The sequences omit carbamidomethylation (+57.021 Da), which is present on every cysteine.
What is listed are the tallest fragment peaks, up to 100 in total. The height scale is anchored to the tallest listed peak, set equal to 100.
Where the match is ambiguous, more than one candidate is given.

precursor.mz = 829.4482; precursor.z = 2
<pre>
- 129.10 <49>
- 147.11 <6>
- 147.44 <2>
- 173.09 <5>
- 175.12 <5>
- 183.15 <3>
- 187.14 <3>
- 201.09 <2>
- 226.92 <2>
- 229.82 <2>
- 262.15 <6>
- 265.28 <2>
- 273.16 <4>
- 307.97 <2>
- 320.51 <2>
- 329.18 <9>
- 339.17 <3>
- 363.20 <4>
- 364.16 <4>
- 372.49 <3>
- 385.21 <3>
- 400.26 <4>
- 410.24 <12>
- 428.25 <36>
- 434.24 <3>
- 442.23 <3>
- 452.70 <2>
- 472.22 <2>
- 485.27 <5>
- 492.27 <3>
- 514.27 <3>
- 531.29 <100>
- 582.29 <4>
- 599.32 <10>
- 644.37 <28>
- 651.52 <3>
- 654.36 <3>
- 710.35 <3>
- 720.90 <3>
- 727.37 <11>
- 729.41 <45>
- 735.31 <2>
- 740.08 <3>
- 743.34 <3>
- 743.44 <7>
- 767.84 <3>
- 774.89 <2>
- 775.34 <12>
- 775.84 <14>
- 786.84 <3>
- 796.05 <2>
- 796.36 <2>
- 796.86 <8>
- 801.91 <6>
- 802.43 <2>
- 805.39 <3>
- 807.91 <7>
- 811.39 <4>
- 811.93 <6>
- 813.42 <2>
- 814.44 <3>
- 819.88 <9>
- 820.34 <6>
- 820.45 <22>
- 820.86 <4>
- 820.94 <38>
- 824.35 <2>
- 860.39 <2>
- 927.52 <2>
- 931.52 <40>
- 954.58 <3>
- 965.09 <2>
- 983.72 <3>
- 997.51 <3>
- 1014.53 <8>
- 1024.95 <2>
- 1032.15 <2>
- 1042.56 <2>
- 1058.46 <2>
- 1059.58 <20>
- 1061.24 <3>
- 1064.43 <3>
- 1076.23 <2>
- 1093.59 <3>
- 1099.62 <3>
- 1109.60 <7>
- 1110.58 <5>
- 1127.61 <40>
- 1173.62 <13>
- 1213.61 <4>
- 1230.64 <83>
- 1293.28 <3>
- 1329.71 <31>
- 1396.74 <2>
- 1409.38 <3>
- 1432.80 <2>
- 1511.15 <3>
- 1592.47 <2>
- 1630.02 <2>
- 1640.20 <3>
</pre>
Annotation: 173.09 a2+, 175.12 y1+, 201.09 b2+, 262.15 y2+, 329.18 b3+, 363.20 y3+, 400.26 a4+, 410.24 b4-H2O+, 428.25 b4+, 434.24 y4+, 485.27 b5+, 514.27 y5-NH3+, 531.29 y5+, 582.29 b6-NH3+, 599.32 b6+, 644.37 y6+, 710.35 b7-NH3+, 720.90 y14-NH3++, 727.37 b7+, 729.41 y14++, 743.44 y7+, 811.39 b8-NH3+, 820.45 precursor-H2O++, 820.94 precursor-NH3++, 931.52 y9+, 1014.53 b10+, 1042.56 y10-NH3+, 1059.58 y10+, 1099.62 a11+, 1109.60 b11-H2O+, 1110.58 b11-NH3+, 1127.61 b11+, 1173.62 y11+, 1213.61 y12-NH3+, 1230.64 y12+, 1329.71 y13+, 1396.74 b14+
Ranking:
  AEKVGNQTSVIPATSR [confident, 99%]
Chemical formula: C69H120N22O25
Share of listed intensity explained: 71%
Bonds covered: 13 of 15

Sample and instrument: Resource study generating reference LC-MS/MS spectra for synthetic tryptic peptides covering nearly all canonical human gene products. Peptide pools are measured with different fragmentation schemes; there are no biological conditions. The sample: run type: standard. Fragment ions were generated by HCD. These are synthetic peptides, not a digest.